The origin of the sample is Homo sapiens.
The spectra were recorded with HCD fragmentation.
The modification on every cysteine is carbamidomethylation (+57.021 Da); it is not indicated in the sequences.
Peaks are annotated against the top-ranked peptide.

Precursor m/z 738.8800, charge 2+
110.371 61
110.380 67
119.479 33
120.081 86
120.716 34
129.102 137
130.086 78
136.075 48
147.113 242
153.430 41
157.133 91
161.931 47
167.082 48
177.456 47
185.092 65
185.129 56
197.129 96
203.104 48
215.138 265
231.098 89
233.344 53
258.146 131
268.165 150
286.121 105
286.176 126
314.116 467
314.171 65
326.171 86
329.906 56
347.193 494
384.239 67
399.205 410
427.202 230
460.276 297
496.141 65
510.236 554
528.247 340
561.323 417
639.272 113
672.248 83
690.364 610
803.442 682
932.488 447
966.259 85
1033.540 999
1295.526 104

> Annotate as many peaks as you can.
m/z 147.113: y1
m/z 347.193: y3
m/z 460.276: y4
m/z 561.323: y5
m/z 690.364: y6
m/z 803.442: y7
m/z 932.488: y8
m/z 1033.540: y9
m/z 129.102: y1-18
m/z 130.086: y1-17
m/z 258.146: y2-18
m/z 314.116: b3-17
m/z 427.202: b4-17
m/z 528.247: b5-17
m/z 157.133: internal AL-28
m/z 185.129: internal AL
m/z 197.129: internal LT-18
m/z 203.104: internal TE-28
m/z 215.138: internal LT
m/z 231.098: internal TE
m/z 268.165: internal ALT-18
m/z 286.176: internal ALT
m/z 314.171: internal LAE

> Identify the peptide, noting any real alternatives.
QMALTELETLAEK
Confidence in the match: 90%

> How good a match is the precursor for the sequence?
-5.9 ppm, based on a calculated m/z of 738.8843.

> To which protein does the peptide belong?
Rho guanine nucleotide exchange factor 10 (ARHGEF10, O15013), residues 592 to 604.

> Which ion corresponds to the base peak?
m/z: 1033.540 | Ion: y9 | Description: the last 9 residues (TELETLAEK), charge 1+

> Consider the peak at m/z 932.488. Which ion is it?
At m/z 932.488 the ion is y8, which denotes the last 8 residues (ELETLAEK), charge 1+.